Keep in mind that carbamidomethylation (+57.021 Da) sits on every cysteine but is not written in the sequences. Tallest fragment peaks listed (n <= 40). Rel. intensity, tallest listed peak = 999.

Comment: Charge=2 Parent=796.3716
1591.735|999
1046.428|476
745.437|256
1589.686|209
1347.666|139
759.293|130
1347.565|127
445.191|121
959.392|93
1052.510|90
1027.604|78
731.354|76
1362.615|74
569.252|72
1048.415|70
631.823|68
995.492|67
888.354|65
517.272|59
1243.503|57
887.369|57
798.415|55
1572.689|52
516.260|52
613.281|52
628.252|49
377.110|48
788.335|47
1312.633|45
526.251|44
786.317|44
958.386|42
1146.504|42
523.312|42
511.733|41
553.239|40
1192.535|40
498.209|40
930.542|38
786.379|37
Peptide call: EDCCPGKPLNVFR, probability 0.90
Elemental formula: C67H106N20O21S2; Theoretical neutral mass: 1590.7283 Da; Precursor error: +0.2 ppm; Organism: Homo sapiens; Stretches of unproven order: E1-D2, G6-K7, P8-R13
Fragment matches: 377.110 -> a3, 745.437 -> y6, 930.542 -> y8, 1027.604 -> y9, 1347.666 -> y11, 1591.735 -> prec

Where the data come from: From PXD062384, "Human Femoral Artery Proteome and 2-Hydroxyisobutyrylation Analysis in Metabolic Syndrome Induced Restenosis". Material from Homo sapiens was analysed. The proteins had been digested by trypsin. For these measurements the instrument was timsTOF Pro. Where isotope peaks gave a fragment's charge, it was converted to its singly charged m/z.